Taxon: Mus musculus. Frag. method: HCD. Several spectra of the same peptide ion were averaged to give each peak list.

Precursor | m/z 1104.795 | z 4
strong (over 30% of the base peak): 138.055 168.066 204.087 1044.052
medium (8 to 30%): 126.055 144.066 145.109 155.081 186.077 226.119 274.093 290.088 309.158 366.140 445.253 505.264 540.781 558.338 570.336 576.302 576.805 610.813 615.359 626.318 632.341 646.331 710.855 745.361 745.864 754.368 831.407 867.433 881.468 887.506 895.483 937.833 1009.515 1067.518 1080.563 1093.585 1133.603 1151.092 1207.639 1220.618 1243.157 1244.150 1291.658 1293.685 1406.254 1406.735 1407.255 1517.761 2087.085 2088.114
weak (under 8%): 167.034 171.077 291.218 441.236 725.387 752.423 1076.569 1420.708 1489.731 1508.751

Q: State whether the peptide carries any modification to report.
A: Yes, the peptide is modified: an iTRAQ 4-plex tag on the N-terminus, phosphorylation on S14 and an iTRAQ 4-plex tag on K26.

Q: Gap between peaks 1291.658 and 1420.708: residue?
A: The step is 129.050; glutamate (E) has residue mass 129.043 and matches it.

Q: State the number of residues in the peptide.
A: The peptide is 40 residues long.

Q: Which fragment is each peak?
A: y9 at 1076.569, y10 at 1133.603, y11 at 1220.618, y11(2+) at 610.813, y12 at 1291.658, y12(2+) at 646.331, y13 at 1420.708, y13(2+) at 710.855, y14 at 1517.761, y15(2+) at 895.483, y18 at 2087.085, y18(2+) at 1044.052, y19(2+) at 1093.585, y20(2+) at 1151.092, y21(2+) at 1207.639, y22(2+) at 1243.157, y23(2+) at 1293.685, y26(2+) at 1406.254, y26(3+) at 937.833, y27(2+) at 1489.731, b3 at 445.253, b4 at 558.338, b5 at 615.359, b6 at 752.423, b7 at 881.468, b7(2+) at 441.236, b8 at 1009.515, b8(2+) at 505.264, b9 at 1080.563, b9(2+) at 540.781, b10(2+) at 576.302, b14-H3PO4(2+) at 754.368, b16-H3PO4(2+) at 831.407, PG internal at 155.081, PQ internal at 226.119, PAEK(itraq4) internal at 570.336, tag ion at 145.109, b10(2+) iso1 at 576.805, y26(2+) iso1 at 1406.735, y26(2+) iso2 at 1407.255, y18 iso1 at 2088.114

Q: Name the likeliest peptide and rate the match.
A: (itraq4)-NSVLGHEQAASAES(ph)PGATALDVPAEK(itraq4)PEASGPQELYTGLR, good, 90%; or (itraq4)-NSVLGHEQAAS(ph)AESPGATALDVPAEK(itraq4)PEASGPQELYTGLR, speculative, 5%
The peaks do not settle the modification site.